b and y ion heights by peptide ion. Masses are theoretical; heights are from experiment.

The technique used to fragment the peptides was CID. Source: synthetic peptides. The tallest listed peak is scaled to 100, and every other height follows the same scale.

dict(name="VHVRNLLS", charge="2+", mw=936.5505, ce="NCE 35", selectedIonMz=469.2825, mz=[219.134, 237.135, 336.203, 360.219, 416.761, 419.748, 602.362, 701.430, 719.431, 832.515], intensity=[2, 11, 3, 30, 100, 15, 4, 18, 9, 3], label=["y2", "b2", "b3", "b6++", "b7++", "y7++", "y5", "y6", "b6", "b7"])

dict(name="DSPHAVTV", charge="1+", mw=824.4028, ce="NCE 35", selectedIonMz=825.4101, mz=[437.178, 508.215, 526.298, 607.283, 623.351, 708.331, 710.383], intensity=[10, 41, 5, 100, 28, 36, 9], label=["b4", "b5", "y5", "b6", "y6", "b7", "y7"])

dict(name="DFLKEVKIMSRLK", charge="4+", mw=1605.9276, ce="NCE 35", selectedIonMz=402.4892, mz=[130.602, 147.113, 263.103, 287.501, 292.521, 317.166, 317.689, 325.195, 325.544, 366.700, 368.558, 374.231, 376.187, 411.257, 430.747, 438.278, 448.951, 449.920, 487.289, 497.974, 503.330, 504.282, 552.334, 616.381, 633.324, 634.370, 674.376, 747.455], intensity=[2, 2, 7, 2, 2, 2, 4, 1, 100, 1, 1, 95, 5, 9, 1, 8, 35, 55, 7, 3, 6, 6, 16, 10, 13, 11, 1, 2], label=["y2++", "y1", "b2", "b7+++", "y7+++", "b5++", "y5++", "b8+++", "y8+++", "b6++", "y9+++", "y6++", "b3", "y10+++", "b7++", "y7++", "y11+++", "b11+++", "b8++", "y12+++", "y4", "b4", "y9++", "y10++", "b5", "y5", "b11++", "y6"])

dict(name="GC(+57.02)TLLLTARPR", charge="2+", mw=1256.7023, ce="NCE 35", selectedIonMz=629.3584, mz=[218.059, 272.172, 300.682, 319.107, 357.224, 413.767, 428.273, 432.191, 470.309, 493.776, 499.310, 520.832, 542.303, 545.275, 600.358, 658.359, 713.442, 759.407, 826.526, 830.444, 939.610, 986.545, 1040.657, 1083.598], intensity=[12, 47, 34, 26, 12, 46, 18, 22, 32, 4, 51, 44, 4, 16, 100, 9, 81, 4, 49, 3, 10, 76, 7, 18], label=["b2", "y2", "y5++", "b3", "y6++", "y7++", "y3", "b4", "y8++", "b9++", "y4", "y9++", "b10++", "b5", "y5", "b6", "y6", "b7", "y7", "b8", "y8", "b9", "y9", "b10"])

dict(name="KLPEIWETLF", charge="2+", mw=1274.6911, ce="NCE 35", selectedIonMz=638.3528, mz=[242.186, 279.170, 380.218, 468.282, 499.271, 509.261, 555.813, 581.366, 695.340, 767.445, 808.424, 896.488, 937.467, 997.535, 1034.519, 1110.619], intensity=[9, 11, 7, 10, 20, 17, 100, 56, 43, 32, 5, 23, 1, 37, 25, 61], label=["b2", "y2", "y3", "b4", "b8++", "y4", "b9++", "b5", "y5", "b6", "y6", "b7", "y7", "b8", "y8", "b9"])

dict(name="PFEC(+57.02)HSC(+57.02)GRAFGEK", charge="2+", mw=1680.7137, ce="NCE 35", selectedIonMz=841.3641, mz=[245.128, 333.177, 374.171, 480.245, 506.237, 534.202, 551.282, 566.227, 574.767, 601.745, 654.782, 671.261, 675.279, 703.790, 707.383, 719.304, 758.293, 764.405, 768.311, 792.838, 918.323, 924.436, 975.345, 1011.468, 1131.446, 1148.527, 1202.483, 1308.557, 1349.551, 1406.573, 1437.600, 1535.615], intensity=[1, 9, 9, 9, 3, 10, 9, 5, 3, 6, 38, 24, 17, 15, 4, 27, 9, 14, 100, 28, 6, 19, 5, 41, 14, 27, 9, 17, 14, 3, 5, 3], label=["b2", "y3", "b3", "y4", "y9++", "b4", "y5", "b9++", "y10++", "b10++", "y11++", "b5", "b11++", "b12++", "y6", "y12++", "b6", "y7", "b13++", "y13++", "b7", "y8", "b8", "y9", "b9", "y10", "b10", "y11", "b11", "b12", "y12", "b13"])

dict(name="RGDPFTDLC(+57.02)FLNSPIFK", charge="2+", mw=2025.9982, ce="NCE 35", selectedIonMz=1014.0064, mz=[294.181, 329.157, 504.318, 573.278, 591.350, 605.271, 661.814, 674.326, 705.393, 718.835, 762.351, 789.353, 801.405, 810.877, 818.477, 849.932, 867.419, 902.437, 940.954, 965.545, 1062.467, 1125.576, 1209.536, 1238.660, 1322.620, 1353.687, 1436.663, 1454.735, 1523.695, 1698.856, 1733.832, 1880.900], intensity=[6, 69, 33, 9, 17, 5, 5, 6, 15, 3, 18, 91, 4, 3, 12, 1, 9, 21, 3, 13, 22, 10, 26, 65, 41, 5, 31, 5, 42, 100, 21, 6], label=["y2", "b3", "y4", "b5", "y5", "b10++", "b11++", "b6", "y6", "b12++", "b13++", "b7", "y13++", "b14++", "y7", "y14++", "b15++", "b8", "b16++", "y8", "b9", "y9", "b10", "y10", "b11", "y11", "b12", "y12", "b13", "y14", "b15", "b16"])

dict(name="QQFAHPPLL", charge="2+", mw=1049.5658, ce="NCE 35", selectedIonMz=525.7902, mz=[245.186, 257.124, 288.679, 342.239, 397.732, 403.701, 404.193, 439.292, 460.243, 461.761, 475.230, 576.350, 612.289, 647.388, 794.456, 806.394, 919.478], intensity=[6, 9, 9, 3, 15, 6, 15, 88, 100, 9, 3, 45, 21, 30, 39, 3, 12], label=["y2", "b2", "y5++", "y3", "y7++", "b7++", "b3", "y4", "b8++", "y8++", "b4", "y5", "b5", "y6", "y7", "b7", "b8"])

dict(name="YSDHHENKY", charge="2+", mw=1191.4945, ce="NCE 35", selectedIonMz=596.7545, mz=[310.176, 366.130, 414.193, 424.219, 442.170, 471.707, 503.188, 506.218, 515.223, 553.262, 640.247, 690.321, 769.290, 827.379, 883.333, 942.406], intensity=[5, 5, 19, 17, 2, 12, 7, 100, 26, 12, 10, 17, 19, 19, 14, 5], label=["y2", "b3", "y6++", "y3", "b7++", "y7++", "b4", "b8++", "y8++", "y4", "b5", "y5", "b6", "y6", "b7", "y7"])

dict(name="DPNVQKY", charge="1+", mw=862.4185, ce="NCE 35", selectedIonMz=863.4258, mz=[327.130, 426.198, 438.235, 537.303, 554.257, 651.346, 682.352, 748.399], intensity=[2, 6, 2, 5, 8, 4, 5, 100], label=["b3", "b4", "y3", "y4", "b5", "y5", "b6", "y6"])

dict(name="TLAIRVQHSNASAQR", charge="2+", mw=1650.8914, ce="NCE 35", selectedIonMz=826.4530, mz=[286.176, 374.215, 399.260, 435.712, 461.247, 503.793, 532.284, 555.361, 560.815, 596.333, 627.327, 639.849, 646.327, 654.430, 675.368, 683.869, 719.387, 733.359, 739.397, 775.929, 782.488, 870.418, 919.547, 998.476, 1006.579, 1097.545, 1120.622, 1191.659, 1278.691, 1349.728, 1477.787], intensity=[16, 4, 4, 2, 9, 4, 11, 29, 13, 20, 7, 9, 18, 11, 27, 22, 100, 44, 29, 11, 40, 58, 33, 51, 13, 69, 18, 18, 7, 22, 44], label=["b3", "y3", "b4", "y8++", "y4", "b9++", "y5", "b5", "b10++", "b11++", "y11++", "b12++", "y6", "b6", "b13++", "y12++", "y13++", "y7", "b14++", "y14++", "b7", "y8", "b8", "y9", "b9", "y10", "b10", "b11", "b12", "b13", "b14"])

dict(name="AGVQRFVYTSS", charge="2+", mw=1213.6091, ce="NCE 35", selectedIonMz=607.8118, mz=[193.082, 228.134, 294.130, 330.185, 356.193, 457.193, 461.251, 494.248, 512.294, 543.783, 555.291, 556.261, 572.293, 659.362, 703.330, 758.431, 859.431, 921.494, 987.489, 1022.542], intensity=[6, 2, 12, 1, 2, 46, 13, 11, 54, 13, 59, 10, 11, 9, 4, 100, 6, 76, 4, 32], label=["y2", "b3", "y3", "b6++", "b4", "y4", "b8++", "y8++", "b5", "y9++", "b10++", "y5", "y10++", "b6", "y6", "b7", "y7", "b8", "y8", "b9"])